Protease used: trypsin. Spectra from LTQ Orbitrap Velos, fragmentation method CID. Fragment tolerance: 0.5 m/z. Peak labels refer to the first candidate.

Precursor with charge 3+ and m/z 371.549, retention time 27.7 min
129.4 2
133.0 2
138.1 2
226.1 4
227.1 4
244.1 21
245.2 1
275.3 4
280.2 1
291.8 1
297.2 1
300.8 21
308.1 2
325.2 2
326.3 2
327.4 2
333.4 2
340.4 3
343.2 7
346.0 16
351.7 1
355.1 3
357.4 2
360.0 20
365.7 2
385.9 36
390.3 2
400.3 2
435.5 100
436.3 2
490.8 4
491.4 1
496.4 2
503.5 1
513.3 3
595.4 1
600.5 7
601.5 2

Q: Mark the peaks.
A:
275.3	y2+
138.1	y2++
600.5	y5+
300.8	y5++
385.9	y7++
435.5	y8++
244.1	b2+
343.2	b3+
513.3	b5+
226.1	b2-H2O+
326.3	b3-NH3+
601.5	y5+ iso1

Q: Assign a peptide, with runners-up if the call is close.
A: DQVGIPLDKK
Confidence: near certain

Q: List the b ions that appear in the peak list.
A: b2, b3 and b5.

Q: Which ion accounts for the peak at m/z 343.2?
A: The peak at m/z 343.2 belongs to b3+, i.e. the first 3 residues (DQV), charge 1+.